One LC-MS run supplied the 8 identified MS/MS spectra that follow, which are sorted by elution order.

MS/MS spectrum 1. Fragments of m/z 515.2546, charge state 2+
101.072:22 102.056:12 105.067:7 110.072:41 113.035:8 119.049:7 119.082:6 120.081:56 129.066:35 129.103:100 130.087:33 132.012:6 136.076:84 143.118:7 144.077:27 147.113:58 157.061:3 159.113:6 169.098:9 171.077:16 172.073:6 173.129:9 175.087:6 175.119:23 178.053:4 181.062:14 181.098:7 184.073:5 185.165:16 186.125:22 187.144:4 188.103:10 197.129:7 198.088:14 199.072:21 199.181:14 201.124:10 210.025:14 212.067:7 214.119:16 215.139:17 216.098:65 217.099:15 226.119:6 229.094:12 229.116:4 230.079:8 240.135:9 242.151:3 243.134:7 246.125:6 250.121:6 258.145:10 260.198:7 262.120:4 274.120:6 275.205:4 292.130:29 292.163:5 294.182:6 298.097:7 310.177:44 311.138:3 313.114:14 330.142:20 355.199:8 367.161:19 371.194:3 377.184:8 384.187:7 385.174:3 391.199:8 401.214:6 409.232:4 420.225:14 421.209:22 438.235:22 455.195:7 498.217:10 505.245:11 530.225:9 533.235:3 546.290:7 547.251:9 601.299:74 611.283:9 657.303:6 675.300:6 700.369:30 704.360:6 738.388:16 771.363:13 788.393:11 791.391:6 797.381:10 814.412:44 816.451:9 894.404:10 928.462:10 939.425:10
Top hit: TNNVYQYK
Estimated probability: 99%
Competing matches: none found
Bond coverage: 7 of 7
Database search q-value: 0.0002
Precursor neutral mass: 1028.495 Da
Ion assignments: 101.072 imm. Q, 129.103 y1-H2O, 130.087 y1-NH3, 136.076 imm. Y, 147.113 y1, 188.103 a2, 198.088 b2-H2O, 199.072 b2-NH3, 216.098 b2, 310.177 y2, 313.114 b3-NH3, 330.142 b3, 377.184 int NVY, 391.199 int VYQ, 420.225 y3-H2O, 421.209 y3-NH3, 438.235 y3, 455.195 int YQY, 505.245 int NVYQ, 601.299 y4, 700.369 y5, 797.381 y6-NH3, 814.412 y6, 928.462 y7

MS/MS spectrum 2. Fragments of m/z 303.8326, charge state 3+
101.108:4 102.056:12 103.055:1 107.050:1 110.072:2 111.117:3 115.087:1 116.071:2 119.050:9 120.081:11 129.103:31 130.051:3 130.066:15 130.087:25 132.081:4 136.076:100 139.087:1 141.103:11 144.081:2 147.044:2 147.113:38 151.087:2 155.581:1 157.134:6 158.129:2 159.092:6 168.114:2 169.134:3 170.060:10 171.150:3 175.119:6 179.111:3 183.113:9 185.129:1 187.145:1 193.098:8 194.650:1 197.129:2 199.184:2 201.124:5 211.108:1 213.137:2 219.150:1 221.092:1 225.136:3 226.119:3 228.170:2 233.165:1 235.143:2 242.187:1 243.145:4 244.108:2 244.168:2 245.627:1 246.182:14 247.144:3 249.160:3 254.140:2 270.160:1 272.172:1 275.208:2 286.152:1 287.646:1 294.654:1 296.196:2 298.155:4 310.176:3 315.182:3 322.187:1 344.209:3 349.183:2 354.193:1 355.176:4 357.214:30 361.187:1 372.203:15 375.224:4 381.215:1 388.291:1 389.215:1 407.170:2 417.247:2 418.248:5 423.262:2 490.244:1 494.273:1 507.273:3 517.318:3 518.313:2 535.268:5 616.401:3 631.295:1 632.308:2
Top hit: KWGYEVK
Estimated probability: 99%
Competing matches: none found
Bond coverage: 5 of 6
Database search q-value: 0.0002
Precursor neutral mass: 908.476 Da
Ion assignments: 101.108 a1, 102.056 imm. E, 129.103 y1-H2O, 130.087 y1-NH3, 136.076 imm. Y, 147.113 y1, 159.092 imm. W, 179.111 y3-H2O++, 193.098 int GY-CO, 221.092 int GY, 228.170 y2-H2O, 244.108 int WG, 246.182 y2, 298.155 y5++, 315.182 b2, 344.209 a3, 354.193 b3-H2O, 355.176 b3-NH3, 357.214 y3-H2O, 372.203 b3, 375.224 y3, 407.170 int WGY, 507.273 a4, 535.268 b4

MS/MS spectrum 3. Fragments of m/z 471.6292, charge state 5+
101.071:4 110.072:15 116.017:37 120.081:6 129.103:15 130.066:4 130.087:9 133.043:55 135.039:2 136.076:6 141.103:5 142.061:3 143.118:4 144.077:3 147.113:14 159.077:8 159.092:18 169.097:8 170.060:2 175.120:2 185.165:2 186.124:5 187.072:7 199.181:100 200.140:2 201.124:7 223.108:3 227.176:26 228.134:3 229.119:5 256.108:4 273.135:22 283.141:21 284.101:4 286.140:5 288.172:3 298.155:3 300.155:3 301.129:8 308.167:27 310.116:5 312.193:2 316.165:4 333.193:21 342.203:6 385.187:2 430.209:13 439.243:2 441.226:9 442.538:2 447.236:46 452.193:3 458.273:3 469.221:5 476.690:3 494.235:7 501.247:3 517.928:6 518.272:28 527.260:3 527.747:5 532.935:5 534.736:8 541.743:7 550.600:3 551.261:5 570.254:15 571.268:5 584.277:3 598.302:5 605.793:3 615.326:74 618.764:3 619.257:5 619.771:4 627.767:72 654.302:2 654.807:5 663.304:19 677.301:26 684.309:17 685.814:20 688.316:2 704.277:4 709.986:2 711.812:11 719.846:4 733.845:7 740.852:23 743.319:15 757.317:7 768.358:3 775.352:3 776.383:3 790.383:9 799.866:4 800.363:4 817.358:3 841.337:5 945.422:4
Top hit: IIDAVQHHEQHGDVC[Carbamidomethyl]PANWK
Estimated probability: 90%
Competing matches: none found
Bond coverage: 9 of 19
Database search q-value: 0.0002
Precursor neutral mass: 2353.110 Da
Ion assignments: 101.071 imm. Q, 110.072 imm. H, 129.103 y1-H2O, 130.087 y1-NH3, 133.043 imm. C(cam), 141.103 int PA-CO, 147.113 y1, 159.077 int DA-CO, 159.092 imm. W, 169.097 int PA, 187.072 int DA, 199.181 a2, 200.140 int VQ-CO, 201.124 int ID-CO, 227.176 b2, 228.134 int VQ, 229.119 int ID, 273.135 int NW-CO, 283.141 int PAN, 286.140 int DAV, 300.155 int IDA, 301.129 int NW, 308.167 y5++, 310.116 int HGD, 316.165 y2-NH3, 333.193 y2, 342.203 b3, 430.209 y3-NH3, 447.236 y3, 452.193 int EQHG, 469.221 int PANW, 494.235 b13+++, 501.247 y4-NH3, 518.272 y4, 527.260 b14+++, 598.302 y5-NH3, 615.326 y5, 709.986 y18+++, 711.812 y12-H2O++, 740.852 b13++, 775.352 y6, 790.383 b14++

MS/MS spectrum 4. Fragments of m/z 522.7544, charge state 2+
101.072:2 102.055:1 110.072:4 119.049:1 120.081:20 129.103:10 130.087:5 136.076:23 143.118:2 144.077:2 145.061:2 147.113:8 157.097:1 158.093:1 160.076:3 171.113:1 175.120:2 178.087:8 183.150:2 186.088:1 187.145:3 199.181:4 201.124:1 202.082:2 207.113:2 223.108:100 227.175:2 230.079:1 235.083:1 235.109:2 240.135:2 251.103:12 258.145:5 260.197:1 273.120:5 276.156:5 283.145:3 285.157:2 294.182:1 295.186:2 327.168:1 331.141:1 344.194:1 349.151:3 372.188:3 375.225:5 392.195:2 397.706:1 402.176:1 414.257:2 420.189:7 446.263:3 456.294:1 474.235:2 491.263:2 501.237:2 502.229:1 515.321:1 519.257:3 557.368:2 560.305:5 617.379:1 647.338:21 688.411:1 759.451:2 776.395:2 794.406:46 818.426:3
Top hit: SYFSNAVEK
Estimated probability: 99%
Competing matches: none found
Bond coverage: 7 of 8
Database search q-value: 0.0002
Precursor neutral mass: 1043.494 Da
Ion assignments: 102.055 imm. E, 120.081 imm. F, 129.103 y1-H2O, 130.087 y1-NH3, 136.076 imm. Y, 143.118 int AV-CO, 147.113 y1, 158.093 int NA-CO, 171.113 int AV, 186.088 int NA, 202.082 int SN, 207.113 int FS-CO, 223.108 a2, 235.109 int FS, 251.103 b2, 258.145 y2-H2O, 273.120 int SNA, 276.156 y2, 285.157 int NAV, 331.141 int FSN-H2O, 349.151 int FSN, 372.188 int SNAV, 375.225 y3, 397.706 y7++, 420.189 int FSNA, 446.263 y4, 560.305 y5, 647.338 y6, 776.395 y7-H2O, 794.406 y7

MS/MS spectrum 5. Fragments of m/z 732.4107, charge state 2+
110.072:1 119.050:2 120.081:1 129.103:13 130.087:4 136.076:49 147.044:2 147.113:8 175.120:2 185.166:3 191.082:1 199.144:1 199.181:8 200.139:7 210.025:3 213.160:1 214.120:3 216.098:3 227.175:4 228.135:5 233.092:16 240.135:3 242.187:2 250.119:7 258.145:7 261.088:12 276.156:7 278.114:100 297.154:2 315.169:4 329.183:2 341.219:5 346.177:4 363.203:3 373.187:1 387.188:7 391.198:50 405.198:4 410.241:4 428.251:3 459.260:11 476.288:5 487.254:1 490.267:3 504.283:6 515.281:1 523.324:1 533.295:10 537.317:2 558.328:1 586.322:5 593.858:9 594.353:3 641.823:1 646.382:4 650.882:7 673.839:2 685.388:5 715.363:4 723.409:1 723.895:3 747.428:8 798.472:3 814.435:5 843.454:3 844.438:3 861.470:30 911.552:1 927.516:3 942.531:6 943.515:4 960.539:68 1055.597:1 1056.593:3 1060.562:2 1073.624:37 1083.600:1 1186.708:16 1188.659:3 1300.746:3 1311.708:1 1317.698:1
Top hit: YNLIVNTLKEEK
Estimated probability: 99%
Competing matches: none found
Bond coverage: 11 of 11
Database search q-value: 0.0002
Precursor neutral mass: 1462.807 Da
Ion assignments: 129.103 y1-H2O, 130.087 y1-NH3, 136.076 imm. Y, 147.113 y1, 185.166 int IV-CO, 199.181 int LI-CO, 200.139 int NL-CO, 213.160 int IV, 214.120 int VN, 216.098 int NT, 227.175 int LI, 228.135 int NL, 242.187 int LK, 250.119 a2, 258.145 y2-H2O, 261.088 b2-NH3, 276.156 y2, 278.114 b2, 315.169 int VNT, 329.183 int NTL, 341.219 int NLI, 363.203 a3, 373.187 b3-H2O, 387.188 y3-H2O, 391.198 b3, 405.198 y3, 428.251 int IVNT, 476.288 a4, 487.254 b4-NH3, 504.283 b4, 515.281 y4-H2O, 533.295 y4, 537.317 y9++, 586.322 b5-NH3, 593.858 y10++, 646.382 y5, 650.882 y11++, 723.409 prec-H2O++, 723.895 prec-NH3++, 747.428 y6, 843.454 y7-H2O, 844.438 y7-NH3, 861.470 y7, 942.531 y8-H2O, 943.515 y8-NH3, 960.539 y8, 1056.593 y9-NH3, 1073.624 y9, 1186.708 y10, 1188.659 b10, 1300.746 y11, 1317.698 b11

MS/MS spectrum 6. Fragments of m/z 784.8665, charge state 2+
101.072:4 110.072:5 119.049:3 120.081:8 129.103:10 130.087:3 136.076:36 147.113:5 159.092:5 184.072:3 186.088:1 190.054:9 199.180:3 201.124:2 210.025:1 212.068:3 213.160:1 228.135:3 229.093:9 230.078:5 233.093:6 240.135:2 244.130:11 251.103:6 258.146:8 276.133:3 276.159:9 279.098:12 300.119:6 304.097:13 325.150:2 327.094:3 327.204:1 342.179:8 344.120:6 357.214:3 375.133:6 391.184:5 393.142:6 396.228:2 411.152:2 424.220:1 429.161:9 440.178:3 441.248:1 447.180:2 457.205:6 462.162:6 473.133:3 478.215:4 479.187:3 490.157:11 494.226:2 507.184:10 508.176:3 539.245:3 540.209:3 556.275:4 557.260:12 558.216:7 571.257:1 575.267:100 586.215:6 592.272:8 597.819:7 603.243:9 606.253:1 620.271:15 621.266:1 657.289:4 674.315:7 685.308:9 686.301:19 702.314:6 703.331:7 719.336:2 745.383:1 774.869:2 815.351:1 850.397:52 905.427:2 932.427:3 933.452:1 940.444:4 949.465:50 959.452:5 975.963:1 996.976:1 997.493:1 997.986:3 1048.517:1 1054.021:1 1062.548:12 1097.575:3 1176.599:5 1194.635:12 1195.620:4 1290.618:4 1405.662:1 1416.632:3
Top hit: YDNNLVFQPSDEK
Estimated probability: 99%
Competing matches: none found
Bond coverage: 12 of 12
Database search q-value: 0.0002
Precursor neutral mass: 1567.718 Da
Ion assignments: 101.072 imm. Q, 120.081 imm. F, 129.103 y1-H2O, 130.087 y1-NH3, 136.076 imm. Y, 147.113 y1, 213.160 int LV, 228.135 int NL, 229.093 int NN, 230.078 int DN, 251.103 a2, 258.146 y2-H2O, 276.133 int FQ, 276.159 y2, 279.098 b2, 300.119 int PSD, 327.204 int NLV, 342.179 int NNL, 344.120 int DNN, 375.133 b3-H2O, 391.184 y3, 393.142 b3, 429.161 int PSDE, 441.248 int NNLV, 457.205 int DNNL, 478.215 y4, 479.187 a4, 490.157 b4-NH3, 507.184 b4, 557.260 y5-H2O, 575.267 y5, 592.272 a5, 603.243 b5-NH3, 620.271 b5, 685.308 y6-H2O, 686.301 y6-NH3, 702.314 b6-NH3, 703.331 y6, 719.336 b6, 850.397 y7, 932.427 y8-NH3, 949.465 y8, 1062.548 y9, 1176.599 y10, 1290.618 y11, 1405.662 y12

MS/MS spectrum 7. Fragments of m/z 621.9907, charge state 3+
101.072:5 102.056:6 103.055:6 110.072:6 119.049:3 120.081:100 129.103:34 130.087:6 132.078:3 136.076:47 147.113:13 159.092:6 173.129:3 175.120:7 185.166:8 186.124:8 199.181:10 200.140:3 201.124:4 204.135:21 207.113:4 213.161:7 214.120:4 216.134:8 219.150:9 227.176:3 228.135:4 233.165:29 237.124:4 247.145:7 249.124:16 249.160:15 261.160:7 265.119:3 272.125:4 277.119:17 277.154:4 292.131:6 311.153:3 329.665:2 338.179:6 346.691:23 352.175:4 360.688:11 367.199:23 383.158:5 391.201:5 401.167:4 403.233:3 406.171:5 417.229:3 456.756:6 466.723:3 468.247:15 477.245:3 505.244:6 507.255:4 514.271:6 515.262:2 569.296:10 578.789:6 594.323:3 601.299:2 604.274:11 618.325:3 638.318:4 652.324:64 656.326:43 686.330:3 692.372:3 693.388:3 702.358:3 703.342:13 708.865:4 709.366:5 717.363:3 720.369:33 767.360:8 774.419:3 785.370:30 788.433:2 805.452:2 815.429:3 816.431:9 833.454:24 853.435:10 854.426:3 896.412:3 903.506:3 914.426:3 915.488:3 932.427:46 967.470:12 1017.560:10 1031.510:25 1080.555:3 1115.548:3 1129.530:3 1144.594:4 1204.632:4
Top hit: SKYQNVLVFESTTYGK
Estimated probability: 99%
Competing matches: none found
Bond coverage: 13 of 15
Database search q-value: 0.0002
Precursor neutral mass: 1862.950 Da
Ion assignments: 101.072 imm. Q, 102.056 imm. E, 120.081 imm. F, 129.103 y1-H2O, 130.087 y1-NH3, 136.076 imm. Y, 147.113 y1, 185.166 int VL-CO, 186.124 y2-H2O, 204.135 y2, 213.161 int VL, 214.120 int NV, 216.134 b2, 219.150 int VF-CO, 237.124 int TY-CO, 247.145 int VF, 249.124 int FE-CO, 265.119 int TY, 277.119 int FE, 292.131 int YQ, 311.153 b5++, 352.175 b6-NH3++, 360.688 b6++, 367.199 y3, 406.171 int YQN, 417.229 b7++, 466.723 y8++, 468.247 y4, 505.244 int YQNV, 507.255 b4, 569.296 y5, 604.274 b5-NH3, 638.318 y6-H2O, 656.326 y6, 692.372 a6, 702.358 b6-H2O, 703.342 b6-NH3, 720.369 b6, 767.360 y7-H2O, 785.370 y7, 816.431 b7-NH3, 833.454 b7, 914.426 y8-H2O, 915.488 b8-NH3, 1031.510 y9, 1144.594 y10

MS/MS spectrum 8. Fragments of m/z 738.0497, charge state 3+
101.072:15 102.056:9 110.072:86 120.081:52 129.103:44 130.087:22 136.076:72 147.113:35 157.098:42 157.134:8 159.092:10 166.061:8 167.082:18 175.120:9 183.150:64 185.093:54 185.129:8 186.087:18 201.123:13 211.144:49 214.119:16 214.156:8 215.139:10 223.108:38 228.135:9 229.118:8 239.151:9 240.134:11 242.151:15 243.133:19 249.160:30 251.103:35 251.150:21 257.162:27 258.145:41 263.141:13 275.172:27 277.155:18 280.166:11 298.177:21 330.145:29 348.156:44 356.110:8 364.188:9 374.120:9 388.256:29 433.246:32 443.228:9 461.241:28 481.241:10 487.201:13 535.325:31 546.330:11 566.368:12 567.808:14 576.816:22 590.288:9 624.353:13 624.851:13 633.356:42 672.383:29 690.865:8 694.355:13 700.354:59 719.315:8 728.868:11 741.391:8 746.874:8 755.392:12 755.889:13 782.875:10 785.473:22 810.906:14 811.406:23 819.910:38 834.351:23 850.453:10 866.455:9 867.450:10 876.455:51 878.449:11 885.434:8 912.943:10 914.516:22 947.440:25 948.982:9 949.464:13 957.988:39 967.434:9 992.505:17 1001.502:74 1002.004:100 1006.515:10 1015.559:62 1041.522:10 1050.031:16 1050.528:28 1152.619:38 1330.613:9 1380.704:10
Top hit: LPSYIEEDIHTELHFLQK
Estimated probability: 99%
Competing matches: none found
Bond coverage: 17 of 17
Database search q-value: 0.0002
Precursor neutral mass: 2211.127 Da
Ion assignments: 101.072 imm. Q, 102.056 imm. E, 110.072 imm. H, 120.081 imm. F, 129.103 y1-H2O, 130.087 y1-NH3, 136.076 imm. Y, 147.113 y1, 157.098 int PS-CO, 167.082 int PS-H2O, 183.150 a2, 185.093 int PS, 201.123 int DI-CO, 211.144 b2, 214.156 int LQ-CO, 215.139 int IE-CO, 223.108 int SY-CO, 229.118 int DI, 242.151 int LQ, 243.133 int IE, 249.160 int YI-CO, 251.103 int SY, 251.150 int IH, 257.162 y2-H2O, 258.145 y2-NH3, 275.172 y2, 277.155 int YI, 280.166 b3-H2O, 298.177 b3, 330.145 int PSY-H2O, 348.156 int PSY, 356.110 int EED-H2O, 364.188 int SYI, 374.120 int EED, 388.256 y3, 433.246 a4, 443.228 b4-H2O, 461.241 b4, 481.241 int IHTE, 535.325 y4, 567.808 y9-H2O++, 576.816 y9++, 590.288 b10-H2O++, 624.353 y10-H2O++, 624.851 y10-H2O++ iso1, 633.356 y10++, 672.383 y5, 690.865 y11++, 700.354 y17+++, 746.874 y12-NH3++, 755.392 y12++, 755.889 y12++ iso1, 785.473 y6, 810.906 y13-H2O++, 811.406 y13-NH3++, 819.910 y13++, 867.450 y14-H2O++, 876.455 y14++, 912.943 b15++, 914.516 y7, 947.440 b8, 948.982 y15-H2O++, 949.464 y15-NH3++, 957.988 y15++, 992.505 y16-H2O++, 1001.502 y16++, 1002.004 y16++ iso1, 1015.559 y8, 1041.522 y17-NH3++, 1050.031 y17++, 1050.528 y17++ iso1, 1152.619 y9

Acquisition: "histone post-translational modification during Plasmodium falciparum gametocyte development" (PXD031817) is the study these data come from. In terms of species, the sample is from Plasmodium falciparum 3D7. The study characterizes histone post-translational modifications in Plasmodium falciparum gametocytes across development. Histones were extracted from early (day 4, stage II), middle (day 8, stage III-IV) and late (day 12, stage V) gametocytes and analysed by mass spectrometry. Experimental condition: strain: 3D7; material: gametocytes; extract: acid-extracted histones, in-gel digest. The protein sample was treated with trypsin for digestion. Measurements were performed with Q Exactive Plus as the instrument.